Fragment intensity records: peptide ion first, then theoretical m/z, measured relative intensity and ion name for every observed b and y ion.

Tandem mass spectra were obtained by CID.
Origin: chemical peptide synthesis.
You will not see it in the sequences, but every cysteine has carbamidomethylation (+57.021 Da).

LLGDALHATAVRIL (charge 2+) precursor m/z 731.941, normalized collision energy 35
227.1754 2 b(2)
245.1860 1 y(2)
284.1969 1 b(3)
372.2423 1 y(7)^2+
396.2242 1 b(8)^2+
399.2238 6 b(4)
401.2871 18 y(3)
440.7718 17 y(8)^2+
470.2609 12 b(5)
482.2665 1 b(10)^2+
497.3138 4 y(9)^2+
500.3555 14 y(4)
532.8324 14 y(10)^2+
571.3926 20 y(5)
583.3450 8 b(6)
590.3458 6 y(11)^2+
609.8513 53 b(12)^2+
618.8566 51 y(12)^2+
666.3933 54 b(13)^2+
672.4403 52 y(6)
675.3986 32 y(13)^2+
720.4039 27 b(7)
743.4774 69 y(7)
791.4410 24 b(8)
880.5363 100 y(8)
892.4887 12 b(9)
963.5258 10 b(10)
993.6204 26 y(9)
1062.5942 20 b(11)
1064.6575 12 y(10)
1179.6844 2 y(11)
1218.6953 2 b(12)
1236.7059 15 y(12)
1331.7794 1 b(13)
1349.7899 1 y(13)

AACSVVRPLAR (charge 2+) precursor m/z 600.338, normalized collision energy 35
175.1190 16 y(1)
246.1561 5 y(2)
303.1122 15 b(3)
306.7007 4 y(5)^2+
356.2348 5 y(6)^2+
359.2401 3 y(3)
390.1442 7 b(4)
405.7690 8 y(7)^2+
421.2211 2 b(8)^2+
449.2851 21 y(8)^2+
456.2929 100 y(4)
477.7631 4 b(9)^2+
489.2126 11 b(5)
513.2817 4 b(10)^2+
529.3004 29 y(9)^2+
564.8190 14 y(10)^2+
588.2810 7 b(6)
612.3940 8 y(5)
711.4624 19 y(6)
744.3821 58 b(7)
810.5308 3 y(7)
841.4349 1 b(8)
897.5629 4 y(8)
954.5189 12 b(9)
1025.5560 82 b(10)
1057.5935 1 y(9)

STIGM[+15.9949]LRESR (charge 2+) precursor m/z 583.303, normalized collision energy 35
175.1190 7 y(1)
189.0870 2 b(2)
262.1510 91 y(2)
359.1925 4 b(4)
388.2102 2 b(7)^2+
391.1936 5 y(3)
404.2107 4 y(6)^2+
432.7214 4 y(7)^2+
452.7315 3 b(8)^2+
489.2635 3 y(8)^2+
496.2475 1 b(9)^2+
506.2279 5 b(5)
539.7873 1 y(9)^2+
547.2947 5 y(4)
660.3787 6 y(5)
775.4131 4 b(7)
864.4356 1 y(7)
904.4557 100 b(8)
977.5197 2 y(8)
991.4877 8 b(9)

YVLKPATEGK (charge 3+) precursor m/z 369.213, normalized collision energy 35
147.1128 4 y(1)
167.0921 1 y(3)^2+
204.1343 14 y(2)
252.6627 1 b(4)^2+
253.1345 1 y(5)^2+
263.1390 79 b(2)
301.6609 9 y(6)^2+
333.1768 2 y(3)
336.7076 2 b(6)^2+
376.2231 2 b(3)
387.2314 1 b(7)^2+
434.2245 5 y(4)
451.7527 5 b(8)^2+
471.7846 89 y(9)^2+
480.2635 1 b(9)^2+
504.3181 1 b(4)
505.2617 2 y(5)
601.3708 1 b(5)
602.3144 100 y(6)
672.4079 1 b(6)
730.4094 1 y(7)
773.4556 1 b(7)

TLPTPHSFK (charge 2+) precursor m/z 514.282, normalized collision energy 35
147.1128 1 y(1)
215.1390 8 b(2)
294.1812 1 y(2)
308.1661 1 y(5)^2+
312.1918 1 b(3)
324.1792 1 b(6)^2+
381.2133 1 y(3)
407.2163 100 y(7)^2+
413.2395 1 b(4)
441.2294 1 b(8)^2+
463.7584 1 y(8)^2+
615.3250 4 y(5)
647.3511 1 b(6)
716.3726 1 y(6)
734.3832 1 b(7)
813.4254 39 y(7)
881.4516 1 b(8)
926.5094 1 y(8)

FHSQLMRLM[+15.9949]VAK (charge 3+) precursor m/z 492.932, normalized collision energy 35
147.1128 1 y(1)
159.1128 1 y(3)^2+
218.1499 1 y(2)
250.6162 1 b(4)^2+
285.1346 27 b(2)
289.1725 1 y(5)^2+
307.1583 1 b(5)^2+
317.2183 1 y(3)
367.2231 1 y(6)^2+
372.1666 2 b(3)
432.7433 2 y(7)^2+
450.7291 1 b(7)^2+
464.2537 1 y(4)
500.2252 1 b(4)
507.2711 1 b(8)^2+
553.3146 8 y(9)^2+
577.3378 1 y(5)
580.7888 5 b(9)^2+
596.8307 100 y(10)^2+
613.3093 1 b(5)
630.3230 7 b(10)^2+
665.3601 14 y(11)^2+
665.8416 14 b(11)^2+
733.4389 1 y(6)
744.3497 1 b(6)
864.4794 1 y(7)
900.4509 1 b(7)
977.5635 1 y(8)

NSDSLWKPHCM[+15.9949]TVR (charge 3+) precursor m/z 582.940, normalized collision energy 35
175.1190 2 y(1)
188.1212 1 y(3)^2+
202.0822 10 b(2)
274.1874 1 y(2)
317.1092 4 b(3)
341.6542 5 y(5)^2+
375.2350 2 y(3)
404.1412 5 b(4)
410.1837 7 y(6)^2+
416.2034 2 b(7)^2+
458.7100 37 y(7)^2+
517.2253 7 b(5)
522.2704 3 y(4)
522.7575 25 y(8)^2+
533.2593 7 b(9)^2+
613.2746 2 b(10)^2+
615.7972 75 y(9)^2+
672.3392 35 y(10)^2+
682.3011 9 y(5)
703.3046 4 b(6)
715.8552 79 y(11)^2+
737.3161 1 b(12)^2+
773.3687 100 y(12)^2+
786.8503 2 b(13)^2+
816.8847 20 y(13)^2+
819.3600 4 y(6)
831.3995 1 b(7)
916.4128 27 y(7)
928.4523 1 b(8)
1044.5077 1 y(8)
1065.5112 1 b(9)
1230.5870 1 y(9)
1372.5773 1 b(11)

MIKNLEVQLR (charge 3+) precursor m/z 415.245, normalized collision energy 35
175.1190 14 y(1)
187.1170 2 b(3)^2+
208.6344 1 y(3)^2+
244.1385 4 b(4)^2+
245.1318 14 b(2)
258.1686 10 y(4)^2+
288.2030 21 y(2)
300.6805 7 b(5)^2+
322.6899 4 y(5)^2+
365.2018 34 b(6)^2+
373.2268 4 b(3)
379.2320 6 y(6)^2+
416.2616 1 y(3)
436.2534 1 y(7)^2+
478.7653 5 b(8)^2+
487.2697 4 b(4)
500.3009 100 y(8)^2+
515.3300 49 y(4)
535.3074 2 b(9)^2+
556.8430 79 y(9)^2+
600.3538 9 b(5)
644.3726 12 y(5)
729.3964 11 b(6)
757.4567 1 y(6)
828.4648 1 b(7)
871.4996 2 y(7)
956.5234 1 b(8)